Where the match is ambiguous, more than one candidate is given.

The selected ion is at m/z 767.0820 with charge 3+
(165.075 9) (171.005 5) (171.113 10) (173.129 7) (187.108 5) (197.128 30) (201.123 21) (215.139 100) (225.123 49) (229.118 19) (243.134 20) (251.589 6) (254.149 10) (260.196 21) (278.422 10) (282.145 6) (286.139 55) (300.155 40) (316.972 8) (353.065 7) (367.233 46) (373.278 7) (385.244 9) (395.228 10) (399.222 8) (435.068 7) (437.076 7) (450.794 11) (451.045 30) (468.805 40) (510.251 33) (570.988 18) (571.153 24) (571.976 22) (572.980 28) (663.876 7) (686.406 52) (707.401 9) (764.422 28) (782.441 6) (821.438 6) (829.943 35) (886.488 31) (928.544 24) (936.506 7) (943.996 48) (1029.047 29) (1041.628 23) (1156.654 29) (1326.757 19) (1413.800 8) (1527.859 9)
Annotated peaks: 260.196: y2, 373.278: y3, 686.406: y6, 928.544: y8, 1041.628: y9, 1156.654: y10, 1326.757: y12, 663.876: y12²⁺, 1413.800: y13, 707.401: y13²⁺, 764.422: y14²⁺, 829.943: y15²⁺, 886.488: y16²⁺, 943.996: y17²⁺, 1029.047: y19²⁺, 243.134: b2, 300.155: b3, 821.438: y15-NH3²⁺, 225.123: b2-H2O, 282.145: b3-H2O, 395.228: b4-H2O, 510.251: b5-H2O, 215.139: a2, 171.113: LG internal, 201.123: ID-CO internal, 229.118: ID internal, 286.139: GID internal, 399.222: LGID internal
Proposed peptide: ELGIDLMNSGLDINKPSELLK (99%)
PTMs: none; Formula: C100H171N25O34S; Calculated monoisotopic mass: 2298.2141 Da; Precursor mass error: +4.4 ppm; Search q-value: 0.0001; Protein: Lysine--tRNA ligase, mitochondrial (MSK1, P32048); Measured neutral mass: 2298.224 Da; Order not shown by the fragments: E1-L2, G10-L11, N14-K15, P16-E18, L20-K21

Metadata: The specimen is from Saccharomyces cerevisiae. The sample: strain: BY4741; material: cells; genotype: ARD1-protein A tagged; treatment: bait Ard1p (NatA); extract: IgG affinity purification of translating ribosomes (sel-TRAP). The digestion used trypsin. For these measurements the instrument was Q Exactive and fragmentation was done by HCD.